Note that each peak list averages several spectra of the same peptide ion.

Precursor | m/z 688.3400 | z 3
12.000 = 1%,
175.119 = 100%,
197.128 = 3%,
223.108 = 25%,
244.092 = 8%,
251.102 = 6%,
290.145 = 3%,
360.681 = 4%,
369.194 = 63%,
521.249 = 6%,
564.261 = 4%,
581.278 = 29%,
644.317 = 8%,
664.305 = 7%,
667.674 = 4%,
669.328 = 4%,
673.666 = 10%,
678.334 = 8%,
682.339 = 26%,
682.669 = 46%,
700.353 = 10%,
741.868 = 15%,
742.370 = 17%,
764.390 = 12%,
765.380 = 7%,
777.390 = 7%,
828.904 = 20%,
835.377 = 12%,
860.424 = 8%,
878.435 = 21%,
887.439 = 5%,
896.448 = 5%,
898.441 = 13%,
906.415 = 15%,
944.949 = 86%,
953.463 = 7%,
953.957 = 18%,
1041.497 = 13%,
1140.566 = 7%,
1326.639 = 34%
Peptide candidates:
#1 SYREQITYVADRPGHDR (99%)
Modifications: none; Molecular formula: C88H135N29O29; Calculated monoisotopic mass: 2061.9980 Da; Bond coverage: 12 of 16; Taxon: Escherichia coli; Order not fixed by the main ion series: S1-Y2, A10-D11, P13-H15
Explained peaks: y1+ (175.119) | a2+ (223.108) | b2+ (251.102) | y2+ (290.145) | y6-NH3++ (360.681) | y6++ (369.194) | b8++ (521.249) | y5+ (581.278) | b5+ (664.305) | p-H2O+++ (682.339) | p-NH3+++ (682.669) | y12++ (700.353) | b12++ (741.868) | b12++ M+1 (742.370) | y13++ (764.390) | b6+ (777.390) | y14++ (828.904) | y7-NH3+ (835.377) | b7-H2O+ (860.424) | b7+ (878.435) | b15++ (887.439) | y15-NH3++ (898.441) | y8-NH3+ (906.415) | b16++ (944.949) | b8+ (1041.497) | b9+ (1140.566) | b11+ (1326.639)

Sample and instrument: Species: Escherichia coli. Fragmented using HCD.